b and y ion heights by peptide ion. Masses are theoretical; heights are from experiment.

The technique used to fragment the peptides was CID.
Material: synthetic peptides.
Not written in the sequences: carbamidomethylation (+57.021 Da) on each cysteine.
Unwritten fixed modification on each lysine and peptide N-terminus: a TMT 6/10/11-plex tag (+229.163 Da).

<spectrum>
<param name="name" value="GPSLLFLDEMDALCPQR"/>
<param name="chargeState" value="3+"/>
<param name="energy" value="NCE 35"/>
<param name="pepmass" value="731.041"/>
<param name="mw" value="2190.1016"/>
<MZ>303.178 400.230 430.208 471.276 495.728 560.261 584.361 617.763 673.345 674.305 697.445 744.382 747.839 804.381 844.513 859.409 860.923 904.440 952.966 957.597 990.450 1072.624 1119.492 1201.667 1234.519 1332.707 1447.734 1518.771 1631.855</MZ>
<relInt>13 621 13 27 13 999 81 54 162 148 202 54 27 13 135 94 54 13 13 135 94 54 27 40 13 27 13 27 27</relInt>
<ion>"y2" "y3" "y7^2+" "b3" "y8^2+" "y4" "b4" "y10^2+" "y5" "y11^2+" "b5" "y6" "y12^2+" "y13^2+" "b6" "y7" "y14^2+" "y15^2+" "y16^2+" "b7" "y8" "b8" "y9" "b9" "y10" "b10" "b11" "b12" "b13"</ion>
</spectrum>

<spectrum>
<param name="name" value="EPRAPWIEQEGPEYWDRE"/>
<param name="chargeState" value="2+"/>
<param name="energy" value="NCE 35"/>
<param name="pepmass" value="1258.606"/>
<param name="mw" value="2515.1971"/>
<MZ>359.213 605.268 612.367 683.404 733.385 768.331 874.944 956.476 966.536 994.427 1049.515 1051.448 1079.620 1107.029 1180.491 1185.079 1208.662 1308.549 1336.721 1437.592 1465.764 1522.785 1550.676 1748.880 1833.808 1904.845</MZ>
<relInt>10 20 40 20 10 140 30 20 20 40 30 400 999 60 80 170 170 100 40 90 250 30 20 90 80 50</relInt>
<ion>"b1" "y4" "b3" "b4" "b10^2+" "y5" "b13^2+" "b14^2+" "b6" "y7" "b15^2+" "y8" "b7" "b16^2+" "y9" "b17^2+" "b8" "y10" "b9" "y11" "b10" "b11" "y12" "b13" "y14" "y15"</ion>
</spectrum>

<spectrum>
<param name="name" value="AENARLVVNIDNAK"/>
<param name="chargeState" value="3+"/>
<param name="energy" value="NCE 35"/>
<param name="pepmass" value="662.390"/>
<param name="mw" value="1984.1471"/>
<MZ>301.207 376.276 386.219 430.250 442.761 447.313 492.295 541.830 544.293 561.356 598.851 615.330 676.383 712.907 721.438 769.928 771.431 778.460 789.467 805.447 842.981 903.510 983.584 1002.578 1082.652 1101.646 1196.695 1214.731 1424.806</MZ>
<relInt>20 100 80 50 20 80 30 60 70 440 240 20 150 999 40 120 60 100 60 70 70 70 20 40 20 10 20 20 20</relInt>
<ion>"b1" "y1" "b5^2+" "b2" "b6^2+" "y2" "b7^2+" "b8^2+" "b3" "y3" "b9^2+" "b4" "y4" "b11^2+" "y11^2+" "b12^2+" "b5" "y12^2+" "y5" "b13^2+" "y13^2+" "y6" "b7" "y7" "b8" "y8" "b9" "y9" "b11"</ion>
</spectrum>

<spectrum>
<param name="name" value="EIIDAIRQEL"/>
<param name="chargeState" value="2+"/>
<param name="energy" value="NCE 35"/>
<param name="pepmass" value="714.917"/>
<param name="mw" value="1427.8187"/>
<MZ>359.213 389.203 472.297 520.819 535.814 545.304 584.848 585.381 649.369 658.388 700.408 729.425 771.445 844.452 884.529 957.536 1040.630 1070.620</MZ>
<relInt>180 10 160 250 20 60 310 190 649 959 999 919 180 110 160 150 20 170</relInt>
<ion>"b1" "y3" "b2" "b7^2+" "y9^2+" "y4" "b8^2+" "b3" "b9^2+" "y5" "b4" "y6" "b5" "y7" "b6" "y8" "b7" "y9"</ion>
</spectrum>